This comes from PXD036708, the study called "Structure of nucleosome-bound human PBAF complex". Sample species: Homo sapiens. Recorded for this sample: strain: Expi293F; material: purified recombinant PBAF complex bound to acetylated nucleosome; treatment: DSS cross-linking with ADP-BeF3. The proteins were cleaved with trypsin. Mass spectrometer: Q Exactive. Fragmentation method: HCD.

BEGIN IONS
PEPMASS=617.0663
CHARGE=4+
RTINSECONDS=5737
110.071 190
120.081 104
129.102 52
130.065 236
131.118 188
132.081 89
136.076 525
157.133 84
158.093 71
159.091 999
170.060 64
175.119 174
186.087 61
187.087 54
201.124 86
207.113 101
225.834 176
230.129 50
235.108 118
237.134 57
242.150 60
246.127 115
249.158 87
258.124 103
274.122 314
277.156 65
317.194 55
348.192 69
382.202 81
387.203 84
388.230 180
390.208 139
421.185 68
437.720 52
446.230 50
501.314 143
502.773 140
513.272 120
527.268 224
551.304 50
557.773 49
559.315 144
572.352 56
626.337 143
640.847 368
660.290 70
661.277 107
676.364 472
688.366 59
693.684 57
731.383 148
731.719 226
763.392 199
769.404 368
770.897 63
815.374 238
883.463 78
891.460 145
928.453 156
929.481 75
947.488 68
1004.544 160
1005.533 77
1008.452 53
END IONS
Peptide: LC[+57.0215]LGQGADIWAYILQHVHSQR
Match probability: 99%
Elemental formula: C110H169N33O30S; Theoretical neutral mass: 2464.2434 Da; Matched intensity: 77%; Bond coverage: 16 of 20; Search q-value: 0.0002; Protein's organism: Homo sapiens; Measured neutral mass: 2464.236 Da; Residues the ladder does not order: L1-C2, G4-Q5, G6-A7, S19-Q20
Fragment assignments: imm H 110.071, imm Y 136.076, y1-NH3+ 158.093, imm W 159.091, y1+ 175.119, int GQ 186.087, int AY-CO 207.113, int WA-CO 230.129, int AY 235.108, int HV 237.134, int LQ 242.150, a2+ 246.127, int YI-CO 249.158, int WA 258.124, b2+ 274.122, int YI 277.156, int AYI 348.192, y6++ 382.202, b3+ 387.203, y3+ 390.208, int WAY 421.185, y7-NH3++ 437.720, y7++ 446.230, y8++ 502.773, y12+++ 513.272, y4+ 527.268, y9++ 559.315, y5+ 626.337, y10++ 640.847, y11++ 676.364, y18+++ 693.684, y19+++ 731.383, y19+++ 13C 731.719, y6+ 763.392, y12++ 769.404, b8+ 815.374, y14++ 883.463, y7+ 891.460, b9+ 928.453, y16++ 947.488, y8+ 1004.544